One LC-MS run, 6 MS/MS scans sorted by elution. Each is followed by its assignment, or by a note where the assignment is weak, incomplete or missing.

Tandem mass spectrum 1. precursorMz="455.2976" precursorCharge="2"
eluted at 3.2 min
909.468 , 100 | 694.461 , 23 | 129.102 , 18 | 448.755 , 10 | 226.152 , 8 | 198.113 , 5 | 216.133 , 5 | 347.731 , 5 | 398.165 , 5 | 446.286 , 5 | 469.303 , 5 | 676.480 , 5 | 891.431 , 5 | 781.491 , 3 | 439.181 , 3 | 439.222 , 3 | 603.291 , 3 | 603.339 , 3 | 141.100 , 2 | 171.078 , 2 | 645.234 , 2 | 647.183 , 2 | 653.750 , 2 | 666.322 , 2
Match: KPKPIGAKA
Probability correct: 0.50
Ions assigned: y8 (781.491), b2 (226.152), parent-H2O(2+) (446.286)

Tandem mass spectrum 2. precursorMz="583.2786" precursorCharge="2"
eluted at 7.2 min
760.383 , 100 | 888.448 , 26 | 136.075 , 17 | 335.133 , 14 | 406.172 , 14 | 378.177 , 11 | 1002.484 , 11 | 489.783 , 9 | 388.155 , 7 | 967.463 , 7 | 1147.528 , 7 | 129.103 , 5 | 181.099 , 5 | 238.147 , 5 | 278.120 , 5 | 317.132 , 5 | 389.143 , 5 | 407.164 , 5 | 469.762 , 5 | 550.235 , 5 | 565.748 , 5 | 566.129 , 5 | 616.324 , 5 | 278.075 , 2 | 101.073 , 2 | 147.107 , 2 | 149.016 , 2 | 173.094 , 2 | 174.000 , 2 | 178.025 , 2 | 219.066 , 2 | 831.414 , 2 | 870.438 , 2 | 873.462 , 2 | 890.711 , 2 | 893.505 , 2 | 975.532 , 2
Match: unassigned

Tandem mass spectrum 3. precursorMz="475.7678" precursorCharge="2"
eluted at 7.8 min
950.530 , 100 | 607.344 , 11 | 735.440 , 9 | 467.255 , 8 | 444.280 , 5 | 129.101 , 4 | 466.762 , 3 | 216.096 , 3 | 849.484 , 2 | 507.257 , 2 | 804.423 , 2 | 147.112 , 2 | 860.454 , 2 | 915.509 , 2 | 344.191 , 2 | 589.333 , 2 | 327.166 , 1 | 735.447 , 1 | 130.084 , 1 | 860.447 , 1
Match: TNKYPSLK
Probability correct: 0.95
Cleavages seen: 5 of 7
Ions assigned: y1 (147.112), y4 (444.280), y5 (607.344), y6 (735.440), y7 (849.484), b2 (216.096), b3 (344.191), b4 (507.257), b7 (804.423), y1-H2O (129.101), y5-H2O (589.333), b3-NH3 (327.166), parent-H2O(2+) (466.762), parent-NH3(2+) (467.255), parent (950.530)

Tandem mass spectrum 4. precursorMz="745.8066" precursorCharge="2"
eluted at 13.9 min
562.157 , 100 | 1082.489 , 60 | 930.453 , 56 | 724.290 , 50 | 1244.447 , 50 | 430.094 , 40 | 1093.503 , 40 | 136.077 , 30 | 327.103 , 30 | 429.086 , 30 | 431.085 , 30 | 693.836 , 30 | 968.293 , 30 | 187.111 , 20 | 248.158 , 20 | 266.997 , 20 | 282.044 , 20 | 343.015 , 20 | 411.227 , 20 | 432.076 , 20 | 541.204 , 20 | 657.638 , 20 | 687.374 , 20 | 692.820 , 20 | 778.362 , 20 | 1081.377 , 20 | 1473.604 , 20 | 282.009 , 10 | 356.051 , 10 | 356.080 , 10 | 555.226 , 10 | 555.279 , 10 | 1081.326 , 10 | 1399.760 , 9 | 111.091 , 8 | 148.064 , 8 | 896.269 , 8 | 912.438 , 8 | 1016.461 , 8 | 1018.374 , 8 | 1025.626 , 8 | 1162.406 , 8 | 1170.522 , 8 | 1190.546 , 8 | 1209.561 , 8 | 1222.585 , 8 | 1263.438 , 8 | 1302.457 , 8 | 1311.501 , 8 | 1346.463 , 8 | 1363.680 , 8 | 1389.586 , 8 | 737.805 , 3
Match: not identified

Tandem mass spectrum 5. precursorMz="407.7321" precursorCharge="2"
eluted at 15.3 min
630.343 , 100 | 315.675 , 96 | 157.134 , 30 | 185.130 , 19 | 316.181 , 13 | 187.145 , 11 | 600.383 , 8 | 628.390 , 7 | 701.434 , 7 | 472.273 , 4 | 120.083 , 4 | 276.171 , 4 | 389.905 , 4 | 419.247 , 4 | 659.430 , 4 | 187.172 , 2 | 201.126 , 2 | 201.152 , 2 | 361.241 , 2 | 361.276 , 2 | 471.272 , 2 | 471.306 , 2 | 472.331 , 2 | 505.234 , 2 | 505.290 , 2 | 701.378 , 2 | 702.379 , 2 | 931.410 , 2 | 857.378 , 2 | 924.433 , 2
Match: unidentified

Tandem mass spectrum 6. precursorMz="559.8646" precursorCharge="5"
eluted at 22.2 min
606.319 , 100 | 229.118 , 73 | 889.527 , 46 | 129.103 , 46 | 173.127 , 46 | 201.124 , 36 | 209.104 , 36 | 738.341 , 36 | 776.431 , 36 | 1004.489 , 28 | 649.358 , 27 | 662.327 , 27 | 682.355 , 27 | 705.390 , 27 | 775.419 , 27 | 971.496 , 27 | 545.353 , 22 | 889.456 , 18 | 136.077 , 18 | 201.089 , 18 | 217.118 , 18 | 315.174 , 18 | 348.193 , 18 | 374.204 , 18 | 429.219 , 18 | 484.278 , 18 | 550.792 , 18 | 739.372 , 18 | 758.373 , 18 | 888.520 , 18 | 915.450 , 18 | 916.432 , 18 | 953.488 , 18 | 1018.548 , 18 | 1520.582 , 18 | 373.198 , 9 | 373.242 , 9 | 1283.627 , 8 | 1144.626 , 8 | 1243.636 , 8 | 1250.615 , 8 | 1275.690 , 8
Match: unassigned

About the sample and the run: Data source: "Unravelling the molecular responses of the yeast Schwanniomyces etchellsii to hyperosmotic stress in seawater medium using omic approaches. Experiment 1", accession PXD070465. Digestion enzyme: trypsin. The instrument used was TripleTOF 6600+.